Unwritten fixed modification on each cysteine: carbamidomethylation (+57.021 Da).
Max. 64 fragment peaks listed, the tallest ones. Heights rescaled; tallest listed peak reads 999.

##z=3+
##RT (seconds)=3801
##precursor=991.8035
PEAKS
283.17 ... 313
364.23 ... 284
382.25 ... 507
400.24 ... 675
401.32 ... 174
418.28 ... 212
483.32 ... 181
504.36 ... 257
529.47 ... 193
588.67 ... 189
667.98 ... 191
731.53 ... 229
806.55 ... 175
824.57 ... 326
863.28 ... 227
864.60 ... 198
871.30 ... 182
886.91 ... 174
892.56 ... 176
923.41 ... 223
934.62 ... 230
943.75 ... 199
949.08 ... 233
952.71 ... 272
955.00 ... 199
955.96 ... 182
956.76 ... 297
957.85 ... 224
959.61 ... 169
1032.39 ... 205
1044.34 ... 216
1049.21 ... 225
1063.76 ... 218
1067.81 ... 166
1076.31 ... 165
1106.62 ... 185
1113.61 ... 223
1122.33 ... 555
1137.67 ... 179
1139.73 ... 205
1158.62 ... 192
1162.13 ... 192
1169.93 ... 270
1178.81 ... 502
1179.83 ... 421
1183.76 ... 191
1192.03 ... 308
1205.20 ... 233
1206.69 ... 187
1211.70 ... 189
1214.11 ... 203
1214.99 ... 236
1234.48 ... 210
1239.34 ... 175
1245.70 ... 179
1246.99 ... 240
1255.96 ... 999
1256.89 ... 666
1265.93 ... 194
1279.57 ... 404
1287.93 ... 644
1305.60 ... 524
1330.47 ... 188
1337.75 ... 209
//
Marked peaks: nothing assigned
Peptide matches: not identified

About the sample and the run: In terms of species, the sample is from Ovis aries. Recorded for this sample: strain: Ile-de-France; material: granulosa cells from preovulatory follicles; fraction: gel band 2. The sample was digested using trypsin. For these measurements the instrument was LTQ Orbitrap Velos. Fragment masses are of low resolution, good to about 0.5 m/z.